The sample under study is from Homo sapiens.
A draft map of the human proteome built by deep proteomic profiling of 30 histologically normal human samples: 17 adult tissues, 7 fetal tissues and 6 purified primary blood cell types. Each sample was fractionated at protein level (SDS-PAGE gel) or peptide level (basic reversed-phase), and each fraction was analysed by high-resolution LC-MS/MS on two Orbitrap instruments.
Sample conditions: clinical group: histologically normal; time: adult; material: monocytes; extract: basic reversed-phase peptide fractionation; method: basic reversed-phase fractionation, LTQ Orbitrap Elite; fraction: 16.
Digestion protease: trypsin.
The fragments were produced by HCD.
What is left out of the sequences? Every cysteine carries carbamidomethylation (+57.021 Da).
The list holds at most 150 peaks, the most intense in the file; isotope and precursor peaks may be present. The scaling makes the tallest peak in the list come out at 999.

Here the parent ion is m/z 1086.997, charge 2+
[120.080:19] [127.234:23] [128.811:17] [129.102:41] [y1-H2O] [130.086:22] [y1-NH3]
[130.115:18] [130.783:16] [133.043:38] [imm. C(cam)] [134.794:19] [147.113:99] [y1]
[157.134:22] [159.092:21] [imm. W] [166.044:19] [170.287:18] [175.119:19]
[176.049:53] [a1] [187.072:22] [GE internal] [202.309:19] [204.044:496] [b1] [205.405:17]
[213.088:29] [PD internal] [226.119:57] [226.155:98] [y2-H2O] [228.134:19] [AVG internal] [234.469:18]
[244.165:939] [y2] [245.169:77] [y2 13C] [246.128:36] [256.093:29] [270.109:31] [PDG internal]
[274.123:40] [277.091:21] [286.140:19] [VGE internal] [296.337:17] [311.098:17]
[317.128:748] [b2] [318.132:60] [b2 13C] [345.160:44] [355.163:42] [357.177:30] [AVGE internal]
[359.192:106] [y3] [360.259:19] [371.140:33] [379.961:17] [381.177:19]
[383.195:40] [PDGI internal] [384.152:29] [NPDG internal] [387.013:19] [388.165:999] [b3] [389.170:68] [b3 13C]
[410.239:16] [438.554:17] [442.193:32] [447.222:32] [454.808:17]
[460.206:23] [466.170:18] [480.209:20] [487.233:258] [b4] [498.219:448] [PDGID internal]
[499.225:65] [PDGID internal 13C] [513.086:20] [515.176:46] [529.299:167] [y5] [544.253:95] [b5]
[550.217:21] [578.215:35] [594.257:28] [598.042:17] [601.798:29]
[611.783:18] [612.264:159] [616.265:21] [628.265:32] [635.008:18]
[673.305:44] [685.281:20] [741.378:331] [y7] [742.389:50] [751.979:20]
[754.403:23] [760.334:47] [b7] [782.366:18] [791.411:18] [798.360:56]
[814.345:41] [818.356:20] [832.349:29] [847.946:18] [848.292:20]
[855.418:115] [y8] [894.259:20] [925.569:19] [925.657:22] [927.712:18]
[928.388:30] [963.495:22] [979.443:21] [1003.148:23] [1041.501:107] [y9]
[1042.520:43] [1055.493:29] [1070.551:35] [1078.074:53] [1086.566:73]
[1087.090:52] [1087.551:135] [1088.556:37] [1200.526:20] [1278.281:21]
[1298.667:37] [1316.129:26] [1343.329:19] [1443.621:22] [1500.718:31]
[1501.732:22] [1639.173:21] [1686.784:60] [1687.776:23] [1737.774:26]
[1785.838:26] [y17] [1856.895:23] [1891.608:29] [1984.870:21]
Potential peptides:
- [Carbamyl]-CIAVGESDGSIWNPDGIDPK: very high
Modifications: carbamylation on the N-terminus
Calculated monoisotopic mass: 2171.9793 Da
Bonds covered: 13 of 19
Neutral mass: 2171.979 Da
Order taken from the database: E6-S7, D8-I11, P14-D15, G16-I17